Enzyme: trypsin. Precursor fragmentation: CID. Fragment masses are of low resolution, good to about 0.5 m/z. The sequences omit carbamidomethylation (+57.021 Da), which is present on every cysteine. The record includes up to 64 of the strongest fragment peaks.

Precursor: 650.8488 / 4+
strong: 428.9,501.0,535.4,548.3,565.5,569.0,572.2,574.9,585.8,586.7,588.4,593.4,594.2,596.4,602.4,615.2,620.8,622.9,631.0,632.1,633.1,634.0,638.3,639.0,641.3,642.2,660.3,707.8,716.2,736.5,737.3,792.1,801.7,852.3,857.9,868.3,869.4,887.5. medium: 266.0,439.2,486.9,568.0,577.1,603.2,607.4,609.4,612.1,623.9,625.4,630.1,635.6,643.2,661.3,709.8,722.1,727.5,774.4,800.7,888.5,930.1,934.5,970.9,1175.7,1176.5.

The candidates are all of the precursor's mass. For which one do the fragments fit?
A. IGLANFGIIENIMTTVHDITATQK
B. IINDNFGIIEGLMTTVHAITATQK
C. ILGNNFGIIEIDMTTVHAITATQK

Pick B, IINDNFGIIEGLMTTVHAITATQK. Looking at matched b and y ions, we get 7 for A, 17 for B and 9 for C.

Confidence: very strong
Fragment matches: 439.2 b_4-NH3, 535.4 y_10^2, 548.3 y_5, 572.2 y_16^3, 585.8 y_11^2, 641.3 b_12-H2O^2, 707.8 y_13^2, 727.5 y_14-H2O^2, 736.5 y_14^2, 774.4 b_7, 857.9 y_16^2, 887.5 b_8, 888.5 b_8 M+1, 970.9 b_18^2